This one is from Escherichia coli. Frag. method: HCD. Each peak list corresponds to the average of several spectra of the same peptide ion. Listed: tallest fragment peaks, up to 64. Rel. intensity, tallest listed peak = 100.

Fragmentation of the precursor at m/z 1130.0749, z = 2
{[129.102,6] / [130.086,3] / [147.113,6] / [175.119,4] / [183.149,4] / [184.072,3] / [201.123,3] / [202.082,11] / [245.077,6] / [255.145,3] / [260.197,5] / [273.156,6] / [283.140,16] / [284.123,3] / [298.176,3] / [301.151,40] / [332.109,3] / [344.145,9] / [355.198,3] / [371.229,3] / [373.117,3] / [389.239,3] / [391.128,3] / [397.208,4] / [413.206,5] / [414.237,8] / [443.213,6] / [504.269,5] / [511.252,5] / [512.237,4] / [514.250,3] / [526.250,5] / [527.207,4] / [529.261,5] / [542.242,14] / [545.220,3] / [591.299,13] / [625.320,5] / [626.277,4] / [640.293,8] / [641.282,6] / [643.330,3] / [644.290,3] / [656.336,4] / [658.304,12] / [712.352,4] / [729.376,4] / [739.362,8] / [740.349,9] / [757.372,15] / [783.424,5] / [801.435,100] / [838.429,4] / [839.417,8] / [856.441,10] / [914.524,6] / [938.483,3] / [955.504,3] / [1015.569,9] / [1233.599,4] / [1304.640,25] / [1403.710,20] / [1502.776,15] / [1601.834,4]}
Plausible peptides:
1) NSVIDEVVVC[Propionamide]DTIPLSDEIK (0.99)
Modifications: propionamide on C10; Calculated mass: 2258.1352 Da; Bond coverage: 16 of 19; Order not shown by the fragments: N1-S2, C10-D11, P14-L15
Annotated peaks:
* 129.102 = y1-H2O
* 130.086 = y1-NH3
* 147.113 = y1
* 184.072 = b2-H2O
* 201.123 = int LS
* 202.082 = b2
* 245.077 = int DE
* 260.197 = y2
* 273.156 = a3
* 283.140 = b3-H2O
* 284.123 = b3-NH3
* 298.176 = int PLS
* 301.151 = b3
* 332.109 = int SDE
* 344.145 = int DEV
* 371.229 = y3-H2O
* 373.117 = int C[Propionamide]DT-H2O
* 389.239 = y3
* 391.128 = int C[Propionamide]DT
* 397.208 = b4-NH3
* 413.206 = int PLSD
* 414.237 = b4
* 443.213 = int DEVV
* 504.269 = y4
* 511.252 = b5-H2O
* 512.237 = b5-NH3
* 529.261 = b5
* 542.242 = int PLSDE
* 591.299 = y5
* 640.293 = b6-H2O
* 641.282 = b6-NH3
* 658.304 = b6
* 729.376 = a7
* 739.362 = b7-H2O
* 740.349 = b7-NH3
* 757.372 = b7
* 783.424 = y7-H2O
* 801.435 = y7
* 838.429 = b8-H2O
* 839.417 = b8-NH3
* 856.441 = b8
* 914.524 = y8
* 938.483 = b9-NH3
* 955.504 = b9
* 1015.569 = y9
* 1304.640 = y11
* 1403.710 = y12
* 1502.776 = y13
* 1601.834 = y14